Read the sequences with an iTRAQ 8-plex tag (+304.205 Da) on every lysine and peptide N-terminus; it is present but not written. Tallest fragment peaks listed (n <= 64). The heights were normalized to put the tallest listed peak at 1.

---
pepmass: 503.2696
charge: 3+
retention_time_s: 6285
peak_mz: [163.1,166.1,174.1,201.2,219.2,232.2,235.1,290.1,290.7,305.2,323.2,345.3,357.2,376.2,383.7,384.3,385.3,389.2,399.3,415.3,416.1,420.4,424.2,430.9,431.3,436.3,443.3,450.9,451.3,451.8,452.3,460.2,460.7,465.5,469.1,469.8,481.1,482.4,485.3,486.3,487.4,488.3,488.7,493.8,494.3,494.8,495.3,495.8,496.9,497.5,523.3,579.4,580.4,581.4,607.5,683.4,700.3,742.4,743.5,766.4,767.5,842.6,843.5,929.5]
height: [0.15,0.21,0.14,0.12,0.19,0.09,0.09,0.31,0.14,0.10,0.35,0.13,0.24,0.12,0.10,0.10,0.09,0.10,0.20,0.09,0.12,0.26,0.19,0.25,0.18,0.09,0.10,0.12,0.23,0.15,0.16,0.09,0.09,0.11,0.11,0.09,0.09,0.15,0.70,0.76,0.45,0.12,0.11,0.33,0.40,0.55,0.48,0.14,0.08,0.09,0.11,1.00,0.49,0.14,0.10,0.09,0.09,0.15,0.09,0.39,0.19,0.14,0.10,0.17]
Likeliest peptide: AFGWYPHLGR
Conf.: 0.99
Mods: only the fixed ones; Chemical formula: C66[13C]7H102N19[15N]O15; Matched intensity: 27%; Backbone bonds with an ion: 7 of 9; From protein: Lactadherin (Mfge8, P70490); Organism: Rattus norvegicus
Fragment matches: 579.4: y5; 495.3: a2; 766.4: b4; 290.1: y5(2+); 767.5: b4 isotope; 929.5: b5; 482.4: y4; 742.4: y6; 345.3: y3; 376.2: b1; 465.5: b5(2+); 523.3: b2; 232.2: y2; 743.5: y6 isotope; 497.5: prec-H2O(3+)

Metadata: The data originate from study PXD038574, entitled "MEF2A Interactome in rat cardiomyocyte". In terms of species, the sample is from Rattus norvegicus. Sample conditions: strain: Sprague Dawley; material: primary neonatal cardiomyocytes; treatment: anti-Flag immunoprecipitation; medium: DMEM/F12 with 10% fetal bovine serum; mixed conditions: 3 Flag-MEF2A transfected and 3 non-transfected control IPs. Digestion enzyme: trypsin. Note that the data were acquired on Orbitrap Fusion with CID fragmentation. The fragment scans are low resolution (about ±0.5 m/z).